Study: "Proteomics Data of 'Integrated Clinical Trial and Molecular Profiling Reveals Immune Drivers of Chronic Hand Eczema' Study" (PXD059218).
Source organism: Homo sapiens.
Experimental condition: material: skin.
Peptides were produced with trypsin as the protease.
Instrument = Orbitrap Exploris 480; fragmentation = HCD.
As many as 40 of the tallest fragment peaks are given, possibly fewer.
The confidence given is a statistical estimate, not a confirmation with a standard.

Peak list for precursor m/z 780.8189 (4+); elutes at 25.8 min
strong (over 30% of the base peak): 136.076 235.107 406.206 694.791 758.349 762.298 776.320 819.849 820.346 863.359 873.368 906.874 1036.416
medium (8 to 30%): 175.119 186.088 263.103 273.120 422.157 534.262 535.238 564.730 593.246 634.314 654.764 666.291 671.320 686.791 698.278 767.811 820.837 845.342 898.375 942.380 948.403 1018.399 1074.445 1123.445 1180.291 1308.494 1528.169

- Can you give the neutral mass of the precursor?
  Using (m/z − 1.00728) × 4, the mass is 3119.246 Da.

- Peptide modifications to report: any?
  The answer is no.

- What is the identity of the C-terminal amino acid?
  That is arginine (R).

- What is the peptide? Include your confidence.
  {"DFSGQHNSYSGQSSSYGEQNSDSHQSSGR": "almost certain"}

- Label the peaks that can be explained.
  imm Y	136.076
y1	175.119
int GQ	186.088
a2	235.107
b2	263.103
int SGQ	273.120
y4	406.206
y5	534.262
y11-NH3++	593.246
b12++	654.764
y12++	666.291
y6	671.320
y13++	694.791
b13++	698.278
y7	758.349
y14-NH3++	767.811
y14++	776.320
y15++	819.849
y15++ isotope	820.346
y16++	863.359
y8	873.368
y17-NH3++	898.375
y17++	906.874
b9-H2O	1018.399
b9	1036.416
y10	1074.445
b10	1123.445